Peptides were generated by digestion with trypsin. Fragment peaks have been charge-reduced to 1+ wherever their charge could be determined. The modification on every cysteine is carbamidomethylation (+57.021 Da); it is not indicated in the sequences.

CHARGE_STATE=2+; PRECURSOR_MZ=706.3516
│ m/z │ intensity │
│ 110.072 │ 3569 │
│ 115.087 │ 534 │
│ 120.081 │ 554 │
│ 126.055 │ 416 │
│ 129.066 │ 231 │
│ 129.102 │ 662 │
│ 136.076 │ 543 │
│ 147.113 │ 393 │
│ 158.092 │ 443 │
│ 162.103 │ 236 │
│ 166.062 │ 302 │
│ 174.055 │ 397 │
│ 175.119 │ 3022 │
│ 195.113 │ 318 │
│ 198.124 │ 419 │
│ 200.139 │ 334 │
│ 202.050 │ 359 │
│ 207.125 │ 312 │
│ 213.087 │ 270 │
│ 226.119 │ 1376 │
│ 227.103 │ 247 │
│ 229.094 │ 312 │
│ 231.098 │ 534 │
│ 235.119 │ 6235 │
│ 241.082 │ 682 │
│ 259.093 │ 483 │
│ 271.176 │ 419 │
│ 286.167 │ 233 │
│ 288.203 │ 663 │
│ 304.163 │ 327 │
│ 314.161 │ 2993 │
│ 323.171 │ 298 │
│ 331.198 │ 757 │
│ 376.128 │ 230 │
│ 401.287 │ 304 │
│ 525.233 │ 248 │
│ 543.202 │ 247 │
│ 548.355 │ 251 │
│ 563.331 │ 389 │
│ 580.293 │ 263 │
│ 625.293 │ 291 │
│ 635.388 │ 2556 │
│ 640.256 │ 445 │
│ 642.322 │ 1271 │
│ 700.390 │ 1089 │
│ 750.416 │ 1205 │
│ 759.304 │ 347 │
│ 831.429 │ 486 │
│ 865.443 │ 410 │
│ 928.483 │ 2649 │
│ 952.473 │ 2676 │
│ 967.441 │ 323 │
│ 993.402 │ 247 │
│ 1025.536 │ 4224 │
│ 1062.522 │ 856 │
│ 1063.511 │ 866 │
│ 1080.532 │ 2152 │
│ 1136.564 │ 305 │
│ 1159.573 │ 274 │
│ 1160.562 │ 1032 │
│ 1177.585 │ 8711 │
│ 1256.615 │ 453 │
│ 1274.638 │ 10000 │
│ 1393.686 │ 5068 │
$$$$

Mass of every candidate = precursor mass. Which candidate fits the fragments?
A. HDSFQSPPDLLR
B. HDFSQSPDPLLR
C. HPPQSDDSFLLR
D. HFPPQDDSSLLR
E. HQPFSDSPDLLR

Pick C, HPPQSDDSFLLR. A count of matched b and y ions gives 4 for A, 4 for B, 12 for C, 4 for D and 5 for E.

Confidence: 99%
Annotation:
| m/z | ion |
|---|---|
| 1274.638 | y11 |
| 1177.585 | y10 |
| 235.119 | b2 |
| 110.072 | immonium H |
| 175.119 | y1 |
| 314.161 | b3-H2O |
| 952.473 | y8 |
| 635.388 | y5 |
| 1080.532 | y9 |
| 226.119 | internal PQ |
| 750.416 | y6 |
| 1160.562 | y10-NH3 |
| 1063.511 | y9-NH3 |
| 1062.522 | y9-H2O |
| 288.203 | y2 |
| 120.081 | immonium F |
| 640.256 | internal PPQSDD |
| 158.092 | y1-NH3 |
| 198.124 | internal PQ-CO |
| 271.176 | y2-NH3 |
| 865.443 | y7 |
| 759.304 | b7-H2O |
| 195.113 | internal PP |
| 207.125 | a2 |
| 401.287 | y3 |
| 323.171 | internal PPQ |
| 1159.573 | y10-H2O |
| 580.293 | y10-H2O^2 |
| 548.355 | y4 |
| 525.233 | internal PPQSD |
| 993.402 | b9-H2O |
| 543.202 | internal PQSDD |